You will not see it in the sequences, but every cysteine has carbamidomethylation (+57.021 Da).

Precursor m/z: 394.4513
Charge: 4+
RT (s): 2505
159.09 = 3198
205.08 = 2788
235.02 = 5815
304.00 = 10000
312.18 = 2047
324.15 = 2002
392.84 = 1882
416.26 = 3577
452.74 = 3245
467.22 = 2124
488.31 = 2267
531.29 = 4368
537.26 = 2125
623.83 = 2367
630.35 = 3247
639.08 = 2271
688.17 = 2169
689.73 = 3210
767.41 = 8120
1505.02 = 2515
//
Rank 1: VNDGVWHHVDIQR
Posterior probability: 0.99
Close rivals: none in contention
Mods: none; Precursor error: +0.7 ppm; Share of listed intensity explained: 50%; Protein match: Neurexin-3b (nrxn3b, A1XQY1); Location: 548-560; Protein's organism: Danio rerio; Order not fixed by the main ion series: V1-D3, G4-W6, I11-R13
Identified fragments: immonium W at 159.09; int WH at 324.15; y3 at 416.26; y7^2 at 452.74; b5-H2O at 467.22; y4 at 531.29; y8-NH3^2 at 537.26; y10^2 at 623.83; y5 at 630.35; y6 at 767.41

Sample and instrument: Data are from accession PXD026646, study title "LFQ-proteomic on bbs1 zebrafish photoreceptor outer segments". Biological source: Danio rerio. Sample conditions: material: photoreceptor outer segments (retina); genotype: bbs1 knockout; time: adult, 5 months; extract: sucrose gradient enriched outer segments. Digestion of the proteins employed trypsin. Instrument: Q Exactive HF; fragmentation: HCD.